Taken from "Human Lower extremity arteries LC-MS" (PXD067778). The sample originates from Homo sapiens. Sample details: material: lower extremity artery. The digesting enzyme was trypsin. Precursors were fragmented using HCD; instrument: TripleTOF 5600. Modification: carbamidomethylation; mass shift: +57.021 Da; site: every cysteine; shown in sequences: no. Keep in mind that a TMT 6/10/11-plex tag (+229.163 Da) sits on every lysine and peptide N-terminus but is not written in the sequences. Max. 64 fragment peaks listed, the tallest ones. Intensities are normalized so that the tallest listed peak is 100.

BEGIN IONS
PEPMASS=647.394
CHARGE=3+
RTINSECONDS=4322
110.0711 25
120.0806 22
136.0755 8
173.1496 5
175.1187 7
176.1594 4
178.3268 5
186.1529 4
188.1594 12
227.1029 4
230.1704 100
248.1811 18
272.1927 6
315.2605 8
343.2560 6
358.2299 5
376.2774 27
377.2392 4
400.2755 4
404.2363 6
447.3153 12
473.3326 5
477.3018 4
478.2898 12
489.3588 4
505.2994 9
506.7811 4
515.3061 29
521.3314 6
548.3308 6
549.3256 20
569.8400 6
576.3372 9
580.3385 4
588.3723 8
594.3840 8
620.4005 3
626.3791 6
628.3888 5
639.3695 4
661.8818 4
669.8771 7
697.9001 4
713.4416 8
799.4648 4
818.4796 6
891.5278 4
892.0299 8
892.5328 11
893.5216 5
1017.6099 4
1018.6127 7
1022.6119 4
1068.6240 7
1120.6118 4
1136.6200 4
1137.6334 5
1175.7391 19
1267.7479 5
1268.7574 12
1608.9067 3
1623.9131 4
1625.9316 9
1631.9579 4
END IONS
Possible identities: no peptide assigned